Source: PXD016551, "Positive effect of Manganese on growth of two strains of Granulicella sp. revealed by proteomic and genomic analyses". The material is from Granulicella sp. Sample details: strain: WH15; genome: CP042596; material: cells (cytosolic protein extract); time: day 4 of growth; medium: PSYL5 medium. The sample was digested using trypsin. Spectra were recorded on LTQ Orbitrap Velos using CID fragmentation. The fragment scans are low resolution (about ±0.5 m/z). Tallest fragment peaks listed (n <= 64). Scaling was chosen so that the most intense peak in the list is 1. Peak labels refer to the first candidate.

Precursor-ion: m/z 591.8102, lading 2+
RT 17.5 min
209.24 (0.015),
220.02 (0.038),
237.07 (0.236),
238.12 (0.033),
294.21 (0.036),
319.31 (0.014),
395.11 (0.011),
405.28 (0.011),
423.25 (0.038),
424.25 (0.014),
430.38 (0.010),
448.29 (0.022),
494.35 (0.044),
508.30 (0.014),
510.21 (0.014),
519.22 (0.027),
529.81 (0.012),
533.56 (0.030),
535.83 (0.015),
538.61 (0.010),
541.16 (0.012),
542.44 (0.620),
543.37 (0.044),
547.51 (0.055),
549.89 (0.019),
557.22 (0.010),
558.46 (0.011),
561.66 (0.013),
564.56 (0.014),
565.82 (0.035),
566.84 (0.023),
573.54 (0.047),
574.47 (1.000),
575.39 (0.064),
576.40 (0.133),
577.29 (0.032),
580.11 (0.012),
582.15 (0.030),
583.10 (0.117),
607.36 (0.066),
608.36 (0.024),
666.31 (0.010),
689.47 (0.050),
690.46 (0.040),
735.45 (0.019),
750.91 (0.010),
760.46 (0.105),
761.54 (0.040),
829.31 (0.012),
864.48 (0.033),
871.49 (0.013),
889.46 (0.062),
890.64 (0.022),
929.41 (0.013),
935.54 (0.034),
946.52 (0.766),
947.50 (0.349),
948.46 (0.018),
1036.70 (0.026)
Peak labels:
* 448.29 = y4
* 519.22 = y5
* 576.40 = y6
* 689.47 = y7
* 760.46 = y8
* 889.46 = y9
* 946.52 = y10
* 542.44 = y11(2+)
* 237.07 = b2
* 294.21 = b3
* 423.25 = b4
* 494.35 = b5
* 607.36 = b6
* 735.45 = b8
* 864.48 = b9
* 935.54 = b10
* 1036.70 = b11
* 583.10 = precursor-H2O(2+)
* 424.25 = b4+i
* 577.29 = y6+i
* 608.36 = b6+i
* 761.54 = y8+i
* 890.64 = y9+i
* 947.50 = y10+i
Match: VHGEALGAEATK 99%
Calculated mass: 1181.6041 Da | Precursor error: +1.5 ppm | Explained intensity: 63% | Bond coverage: 11 of 11 | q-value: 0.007 | Protein: Transketolase (HDF16_003974, A0A7W8E550) | Measured neutral mass: 1181.606 Da | Stretches of unproven order: none